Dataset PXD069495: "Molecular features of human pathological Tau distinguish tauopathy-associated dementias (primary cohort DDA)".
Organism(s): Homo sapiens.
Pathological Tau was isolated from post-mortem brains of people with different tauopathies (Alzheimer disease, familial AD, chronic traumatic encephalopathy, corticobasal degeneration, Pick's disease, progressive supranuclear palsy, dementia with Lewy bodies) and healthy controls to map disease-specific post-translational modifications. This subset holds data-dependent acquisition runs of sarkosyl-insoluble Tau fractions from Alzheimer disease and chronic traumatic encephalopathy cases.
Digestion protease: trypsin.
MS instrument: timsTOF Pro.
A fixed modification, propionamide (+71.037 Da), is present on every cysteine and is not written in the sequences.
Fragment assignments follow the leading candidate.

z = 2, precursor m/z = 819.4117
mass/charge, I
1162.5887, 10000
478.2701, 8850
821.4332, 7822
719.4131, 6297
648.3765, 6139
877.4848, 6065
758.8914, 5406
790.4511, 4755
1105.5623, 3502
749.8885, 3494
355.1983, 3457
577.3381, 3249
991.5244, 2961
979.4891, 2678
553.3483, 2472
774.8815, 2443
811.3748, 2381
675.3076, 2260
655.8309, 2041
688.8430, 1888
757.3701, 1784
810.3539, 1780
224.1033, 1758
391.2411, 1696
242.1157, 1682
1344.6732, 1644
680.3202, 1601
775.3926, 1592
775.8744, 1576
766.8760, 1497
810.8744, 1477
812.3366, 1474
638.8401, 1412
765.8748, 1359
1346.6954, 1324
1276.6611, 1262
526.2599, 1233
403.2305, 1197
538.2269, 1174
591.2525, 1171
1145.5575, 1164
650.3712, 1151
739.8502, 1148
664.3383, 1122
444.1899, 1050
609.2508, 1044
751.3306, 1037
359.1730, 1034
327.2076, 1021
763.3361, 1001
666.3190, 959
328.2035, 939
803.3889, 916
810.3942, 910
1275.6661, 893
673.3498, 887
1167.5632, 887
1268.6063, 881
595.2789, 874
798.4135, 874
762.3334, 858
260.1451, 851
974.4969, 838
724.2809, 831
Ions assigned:
979.49,y9
1167.56,y11
1268.61,y12
774.88,y15-H2O^2
810.39,precursor-H2O^2
Assignment: AQVATGMGSNQITFGR (prob. 0.60) or something unlisted (prob. 0.40)
Neutral mass: 1636.809 Da